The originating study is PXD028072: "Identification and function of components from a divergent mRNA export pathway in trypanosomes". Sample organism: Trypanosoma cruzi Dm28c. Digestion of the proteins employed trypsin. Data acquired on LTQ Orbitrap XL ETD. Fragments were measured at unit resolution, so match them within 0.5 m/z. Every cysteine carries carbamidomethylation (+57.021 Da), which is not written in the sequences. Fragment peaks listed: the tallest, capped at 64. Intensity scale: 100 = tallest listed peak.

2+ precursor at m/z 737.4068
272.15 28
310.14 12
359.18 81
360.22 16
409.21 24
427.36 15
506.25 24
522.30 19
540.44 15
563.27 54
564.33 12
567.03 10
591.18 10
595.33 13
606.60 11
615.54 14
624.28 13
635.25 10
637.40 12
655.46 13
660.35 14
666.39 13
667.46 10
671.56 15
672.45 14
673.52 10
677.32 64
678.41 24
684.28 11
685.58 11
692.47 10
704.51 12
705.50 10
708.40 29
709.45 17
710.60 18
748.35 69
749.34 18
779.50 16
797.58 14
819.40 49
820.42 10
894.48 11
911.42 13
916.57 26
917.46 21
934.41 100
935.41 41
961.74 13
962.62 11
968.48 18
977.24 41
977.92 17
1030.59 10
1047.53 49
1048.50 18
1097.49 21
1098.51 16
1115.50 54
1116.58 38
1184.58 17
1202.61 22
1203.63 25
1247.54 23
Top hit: ILTVLDAANGFSPR (99%)
PTMs: none
Calculated monoisotopic mass: 1472.7987 Da
Precursor error: +0.2 ppm
Matched intensity: 73%
From protein: Kinesin-like protein (TCDM_02185, V5B6Q5)
Organism: Trypanosoma cruzi
Order not fixed by the main ion series: T3-V4, P13-R14
Annotated peaks: 272.15: y2; 310.14: b3-H2O; 359.18: y3; 360.22: y3 M+1; 409.21: b4-H2O; 427.36: b4; 506.25: y4; 522.30: b5-H2O; 540.44: b5; 563.27: y5; 564.33: y5 M+1; 624.28: y12^2; 637.40: b6-H2O; 655.46: b6; 677.32: y6; 678.41: y6 M+1; 708.40: b7-H2O; 709.45: b7-H2O M+1; 748.35: y7; 749.34: y7 M+1; 779.50: b8-H2O; 797.58: b8; 819.40: y8; 820.42: y8 M+1; 894.48: b9-NH3; 911.42: b9; 934.41: y9; 935.41: y9 M+1; 968.48: b10; 1047.53: y10; 1048.50: y10 M+1; 1097.49: b11-H2O; 1115.50: b11; 1116.58: b11 M+1; 1184.58: b12-H2O; 1202.61: b12; 1247.54: y12